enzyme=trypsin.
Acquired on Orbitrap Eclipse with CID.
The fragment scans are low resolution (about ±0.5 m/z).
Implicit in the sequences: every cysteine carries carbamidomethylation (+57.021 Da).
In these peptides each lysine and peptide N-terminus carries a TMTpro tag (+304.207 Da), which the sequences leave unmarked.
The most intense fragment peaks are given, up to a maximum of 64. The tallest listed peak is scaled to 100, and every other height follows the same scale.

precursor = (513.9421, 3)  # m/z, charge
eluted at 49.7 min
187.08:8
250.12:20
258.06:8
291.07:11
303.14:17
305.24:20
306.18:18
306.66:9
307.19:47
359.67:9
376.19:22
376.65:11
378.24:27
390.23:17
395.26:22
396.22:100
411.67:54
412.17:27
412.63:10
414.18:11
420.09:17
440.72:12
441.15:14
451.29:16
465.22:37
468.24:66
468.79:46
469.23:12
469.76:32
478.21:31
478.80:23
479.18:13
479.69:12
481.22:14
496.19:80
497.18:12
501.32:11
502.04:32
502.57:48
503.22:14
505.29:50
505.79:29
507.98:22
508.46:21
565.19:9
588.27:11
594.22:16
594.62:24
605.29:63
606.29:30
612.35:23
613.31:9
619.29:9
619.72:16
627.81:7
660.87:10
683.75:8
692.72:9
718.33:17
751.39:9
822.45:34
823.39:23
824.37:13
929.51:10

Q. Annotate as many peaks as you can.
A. 303.14 = y2 or y5(2+); 359.67 = y6(2+); 390.23 = y3; 395.26 = y7(2+); 411.67 = b5(2+); 468.24 = b6(2+); 565.19 = b2; 605.29 = y5; 606.29 = y5 13C; 619.29 = b9(2+); 718.33 = y6; 751.39 = b4; 822.45 = b5; 823.39 = b5 13C

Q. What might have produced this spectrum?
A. LM[Oxidation]GEALSQSQR
Est. probability: 0.99

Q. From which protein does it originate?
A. Ferritin-like domain-containing protein (KY5_5275, A0A291QFQ9), residues 218 to 228.

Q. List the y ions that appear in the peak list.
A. y3, y5, y6 and y7.

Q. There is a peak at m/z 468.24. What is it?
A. m/z 468.24 is labelled b6(2+), which refers to the first 6 residues (LMGEAL), charge 2+.

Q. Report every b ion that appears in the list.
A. b2, b4, b5, b6 and b9.